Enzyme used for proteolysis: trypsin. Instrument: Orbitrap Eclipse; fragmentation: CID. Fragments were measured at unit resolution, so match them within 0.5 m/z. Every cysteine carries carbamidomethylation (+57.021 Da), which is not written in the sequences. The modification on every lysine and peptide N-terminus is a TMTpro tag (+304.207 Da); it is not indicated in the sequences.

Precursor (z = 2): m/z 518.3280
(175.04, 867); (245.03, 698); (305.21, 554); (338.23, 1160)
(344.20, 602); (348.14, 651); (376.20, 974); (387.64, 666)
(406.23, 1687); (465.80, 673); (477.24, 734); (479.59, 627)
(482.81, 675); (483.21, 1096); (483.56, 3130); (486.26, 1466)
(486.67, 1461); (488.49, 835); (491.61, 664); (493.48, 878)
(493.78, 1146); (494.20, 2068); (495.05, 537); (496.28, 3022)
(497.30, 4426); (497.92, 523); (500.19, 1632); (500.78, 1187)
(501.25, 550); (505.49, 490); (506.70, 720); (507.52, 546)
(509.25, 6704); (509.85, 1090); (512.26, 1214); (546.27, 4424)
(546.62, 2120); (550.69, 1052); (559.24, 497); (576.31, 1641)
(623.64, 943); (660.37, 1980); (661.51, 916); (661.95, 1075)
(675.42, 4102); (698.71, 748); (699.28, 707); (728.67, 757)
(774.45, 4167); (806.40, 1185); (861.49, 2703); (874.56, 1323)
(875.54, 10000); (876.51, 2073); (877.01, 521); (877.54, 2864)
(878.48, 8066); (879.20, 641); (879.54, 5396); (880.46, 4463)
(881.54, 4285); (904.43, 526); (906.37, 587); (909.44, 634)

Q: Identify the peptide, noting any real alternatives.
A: ATVVVSR
Conf.: confident, 99%

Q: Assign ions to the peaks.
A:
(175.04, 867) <y1>; (245.03, 698) <y2-NH3>; (305.21, 554) <unknown>; (338.23, 1160) <unknown>
(344.20, 602) <y3-NH3>; (348.14, 651) <a1>; (376.20, 974) <b1>; (387.64, 666) <unknown>
(406.23, 1687) <unknown>; (465.80, 673) <unknown>; (477.24, 734) <b2>; (479.59, 627) <unknown>
(482.81, 675) <unknown>; (483.21, 1096) <unknown>; (483.56, 3130) <unknown>; (486.26, 1466) <unknown>
(486.67, 1461) <unknown>; (488.49, 835) <unknown>; (491.61, 664) <unknown>; (493.48, 878) <unknown>
(493.78, 1146) <unknown>; (494.20, 2068) <unknown>; (495.05, 537) <unknown>; (496.28, 3022) <unknown>
(497.30, 4426) <unknown>; (497.92, 523) <unknown>; (500.19, 1632) <unknown>; (500.78, 1187) <unknown>
(501.25, 550) <unknown>; (505.49, 490) <unknown>; (506.70, 720) <unknown>; (507.52, 546) <unknown>
(509.25, 6704) <precursor-H2O++>; (509.85, 1090) <unknown>; (512.26, 1214) <unknown>; (546.27, 4424) <unknown>
(546.62, 2120) <unknown>; (550.69, 1052) <unknown>; (559.24, 497) <y5>; (576.31, 1641) <b3>
(623.64, 943) <unknown>; (660.37, 1980) <y6>; (661.51, 916) <y6 iso1>; (661.95, 1075) <unknown>
(675.42, 4102) <b4>; (698.71, 748) <unknown>; (699.28, 707) <unknown>; (728.67, 757) <unknown>
(774.45, 4167) <b5>; (806.40, 1185) <unknown>; (861.49, 2703) <b6>; (874.56, 1323) <unknown>
(875.54, 10000) <unknown>; (876.51, 2073) <unknown>; (877.01, 521) <unknown>; (877.54, 2864) <unknown>
(878.48, 8066) <unknown>; (879.20, 641) <unknown>; (879.54, 5396) <unknown>; (880.46, 4463) <unknown>
(881.54, 4285) <unknown>; (904.43, 526) <unknown>; (906.37, 587) <unknown>; (909.44, 634) <unknown>